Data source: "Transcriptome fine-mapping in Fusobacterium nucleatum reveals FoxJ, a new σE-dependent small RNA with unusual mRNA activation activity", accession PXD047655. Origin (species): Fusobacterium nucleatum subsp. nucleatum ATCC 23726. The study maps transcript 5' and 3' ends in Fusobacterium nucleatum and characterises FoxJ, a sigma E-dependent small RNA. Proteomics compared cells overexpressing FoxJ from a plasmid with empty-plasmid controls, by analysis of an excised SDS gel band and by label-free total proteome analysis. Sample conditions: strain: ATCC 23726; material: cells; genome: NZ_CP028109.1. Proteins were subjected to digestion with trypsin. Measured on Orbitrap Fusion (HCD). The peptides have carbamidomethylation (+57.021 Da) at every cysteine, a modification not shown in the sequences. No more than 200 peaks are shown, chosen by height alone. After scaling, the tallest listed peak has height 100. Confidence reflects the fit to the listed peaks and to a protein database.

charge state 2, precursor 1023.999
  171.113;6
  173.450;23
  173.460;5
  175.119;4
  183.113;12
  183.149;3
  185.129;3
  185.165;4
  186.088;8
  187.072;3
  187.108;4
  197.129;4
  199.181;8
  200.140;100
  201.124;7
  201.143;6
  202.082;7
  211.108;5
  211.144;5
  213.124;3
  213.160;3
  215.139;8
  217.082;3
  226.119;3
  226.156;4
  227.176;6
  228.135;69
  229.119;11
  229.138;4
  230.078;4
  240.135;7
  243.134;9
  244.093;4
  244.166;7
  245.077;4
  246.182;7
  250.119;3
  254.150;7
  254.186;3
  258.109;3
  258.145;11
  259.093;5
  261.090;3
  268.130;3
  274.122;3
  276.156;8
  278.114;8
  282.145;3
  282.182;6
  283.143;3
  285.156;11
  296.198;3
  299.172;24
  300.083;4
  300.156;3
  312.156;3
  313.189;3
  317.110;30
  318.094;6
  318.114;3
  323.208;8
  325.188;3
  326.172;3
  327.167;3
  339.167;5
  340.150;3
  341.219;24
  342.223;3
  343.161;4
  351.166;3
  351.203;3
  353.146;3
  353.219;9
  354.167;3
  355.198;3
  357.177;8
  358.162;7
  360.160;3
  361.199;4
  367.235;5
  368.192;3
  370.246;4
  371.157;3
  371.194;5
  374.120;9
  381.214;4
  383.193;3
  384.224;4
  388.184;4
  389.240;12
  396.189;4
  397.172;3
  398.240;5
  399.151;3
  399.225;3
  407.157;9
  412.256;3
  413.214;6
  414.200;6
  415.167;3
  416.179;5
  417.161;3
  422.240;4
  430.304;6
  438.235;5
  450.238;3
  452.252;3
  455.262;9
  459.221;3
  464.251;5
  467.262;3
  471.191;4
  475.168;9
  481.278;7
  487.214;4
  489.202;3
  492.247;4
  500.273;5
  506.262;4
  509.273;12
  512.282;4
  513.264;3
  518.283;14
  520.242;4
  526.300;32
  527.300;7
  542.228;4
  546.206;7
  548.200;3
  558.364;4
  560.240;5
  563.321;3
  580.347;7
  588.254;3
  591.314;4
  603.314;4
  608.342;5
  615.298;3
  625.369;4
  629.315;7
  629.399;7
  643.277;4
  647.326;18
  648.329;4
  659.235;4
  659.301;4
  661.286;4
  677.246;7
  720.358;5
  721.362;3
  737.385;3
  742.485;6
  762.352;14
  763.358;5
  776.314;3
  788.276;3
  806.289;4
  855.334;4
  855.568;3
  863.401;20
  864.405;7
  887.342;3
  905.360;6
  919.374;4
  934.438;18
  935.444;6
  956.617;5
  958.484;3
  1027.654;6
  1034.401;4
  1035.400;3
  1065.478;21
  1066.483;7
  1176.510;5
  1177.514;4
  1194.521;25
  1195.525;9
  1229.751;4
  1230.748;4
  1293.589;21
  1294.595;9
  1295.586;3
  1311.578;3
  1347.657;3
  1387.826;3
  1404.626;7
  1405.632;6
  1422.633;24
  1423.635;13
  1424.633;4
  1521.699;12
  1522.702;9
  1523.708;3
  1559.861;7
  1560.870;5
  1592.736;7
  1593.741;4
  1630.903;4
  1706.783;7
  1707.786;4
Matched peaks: 200.140 a2 | 228.135 b2 | 526.300 b5 | 1194.521 y10 | 341.219 b3 | 299.172 internal LNA | 1422.633 y12 | 1293.589 y11 | 1065.478 y9 | 863.401 y7 | 934.438 y8 | 647.326 y5 | 518.283 y4 | 762.352 y6 | 1423.635 y12 iso1 | 509.273 b5-NH3 | 1521.699 y13 | 389.240 y3 | 285.156 internal NAV | 229.119 internal VE | 258.145 y2-H2O | 455.262 b4 | 475.168 internal TDEE | 1294.595 y11 iso1 | 1522.702 y13 iso1 | 374.120 internal DEE | 243.134 internal EI | 1195.525 y10 iso1 | 186.088 internal NA | 199.181 internal IL-CO | 323.208 b3-H2O | 215.139 internal EI-CO | 276.156 y2 | 1066.483 y9 iso1 | 358.162 internal EVE | 201.124 internal VE-CO | 1592.736 y14 | 864.405 y7 iso1 | 1706.783 y15 | 527.300 b5 iso1 | 1404.626 y12-H2O | 629.315 y5-H2O | 227.176 internal IL | 414.200 internal NAVE | 201.143 a2 iso1 | 935.444 y8 iso1 | 1405.632 y12-H2O iso1 | 171.113 internal AV | 398.240 internal LNAV | 500.273 y4-H2O | 211.108 b2-NH3 | 259.093 internal EE | 763.358 y6 iso1 | 608.342 b6-NH3 | 438.235 b4-NH3 | 1176.510 y10-H2O | 648.329 y5 iso1 | 1707.786 y15 iso1 | 245.077 internal DE | 229.138 b2 iso1 | 1177.514 y10-H2O iso1 | 1593.741 y14 iso1 | 1424.633 y12 iso2 | 625.369 b6 | 342.223 b3 iso1 | 261.090 internal EM | 300.156 internal AVE | 489.202 internal EVEM | 340.150 internal EVE-H2O | 417.161 internal ATDE | 737.385 b7-NH3 | 282.145 internal AVE-H2O | 1523.708 y13 iso2 | 399.225 internal AVEV | 360.160 internal VEM | 217.082 internal TD | 412.256 internal ILNA
ID: NILNAVEVEMATDEEIEK
P(correct): 99%
Modified residues: none
Share of listed intensity explained: 59%
Backbone bonds with an ion: 15 of 17
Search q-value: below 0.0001
Neutral mass: 2045.983 Da
Residues whose order the peaks leave open: N1-I2, E17-K18